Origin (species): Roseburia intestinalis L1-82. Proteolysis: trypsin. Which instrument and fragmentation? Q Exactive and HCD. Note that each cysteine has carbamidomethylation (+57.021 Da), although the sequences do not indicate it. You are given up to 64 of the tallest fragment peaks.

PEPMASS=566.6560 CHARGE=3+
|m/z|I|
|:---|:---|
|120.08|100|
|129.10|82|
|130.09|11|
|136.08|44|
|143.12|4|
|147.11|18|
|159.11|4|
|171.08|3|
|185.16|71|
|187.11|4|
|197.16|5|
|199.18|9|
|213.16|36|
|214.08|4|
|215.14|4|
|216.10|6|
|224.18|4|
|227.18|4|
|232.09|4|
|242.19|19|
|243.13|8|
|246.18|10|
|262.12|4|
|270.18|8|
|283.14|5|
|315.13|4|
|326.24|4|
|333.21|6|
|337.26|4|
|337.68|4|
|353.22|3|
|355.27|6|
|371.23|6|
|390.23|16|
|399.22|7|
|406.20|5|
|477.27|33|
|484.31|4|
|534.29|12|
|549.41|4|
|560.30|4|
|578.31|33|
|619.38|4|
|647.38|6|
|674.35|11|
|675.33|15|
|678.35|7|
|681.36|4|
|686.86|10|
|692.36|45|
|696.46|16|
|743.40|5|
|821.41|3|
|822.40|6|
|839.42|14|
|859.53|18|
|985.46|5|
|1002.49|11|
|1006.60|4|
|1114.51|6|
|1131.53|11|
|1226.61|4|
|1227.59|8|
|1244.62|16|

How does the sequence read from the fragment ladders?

The precursor is at m/z 566.6560, its charge is 3+, and its neutral mass is 1696.946 Da.

y series, read from the C-terminus, starting from water plus a proton (19.018):
y1 147.11: +128.09 = K
y2 246.18: +99.07 = V
y3 333.21: +87.03 = S
y4 390.23: +57.02 = G
y5 477.27: +87.04 = S
y6 578.31: +101.04 = T
y7 692.36: +114.05 = N
y8 839.42: +147.06 = F
y9 1002.49: +163.07 = Y
y10 1131.53: +129.04 = E
y11 1244.62: +113.09 = L/I
MH+ minus the last y ion: 453.33 = an unassigned stretch

Starting from a proton (1.007), the b series reads from the N-terminus:
b2 213.16: +212.15 = perhaps L/I + V (order unknown)
b3 326.24: +113.08 = L/I
b ion 696.46: +370.22 = an unassigned stretch
b ion 859.53: +163.07 = Y
b ion 1006.60: +147.07 = F

The complement of y 1244.62 lies 128.10 from b 326.24: K

Together the steps give <212.15>LKLEYFNTSGSVK, with each open stretch written as its mass. Any L could be I.

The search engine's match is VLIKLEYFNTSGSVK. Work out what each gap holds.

Gap 212.15 -> VL (212.152)
Peptide mass: 1696.940 Da (calculated).

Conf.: high
Fragment assignments:
ion	m/z
F immonium	120.08
y1-H2O	129.10
a2	185.16
y7	692.36
Y immonium	136.08
b2	213.16
y6	578.31
y5	477.27
internal IK	242.19
y1	147.11
b7	859.53
y11	1244.62
y4	390.23
b6	696.46
y7-NH3	675.33
y8	839.42
internal KLEY	534.29
y1-NH3	130.09
y7-H2O	674.35
y9	1002.49
y10	1131.53
y2	246.18
y12++	686.86
internal LI-CO	199.18
internal LE	243.13
y11-NH3	1227.59
y12-NH3++	678.35
internal NT	216.10
internal LIK	355.27
y3	333.21
internal KLE	371.23
y8-NH3	822.40
y10-NH3	1114.51
y9-NH3	985.46
y13++	743.40
internal LEY	406.20
y6-H2O	560.30
internal FN	262.12
y11-H2O	1226.61
b8	1006.60
internal LI	227.18
b5-H2O	549.41
b3	326.24
internal IKLE	484.31
y4-NH3++	187.11
internal SGS-H2O	214.08
internal SGS	232.09
internal LE-CO	215.14
y7-H2O++	337.68
y8-H2O	821.41
internal KLE-H2O	353.22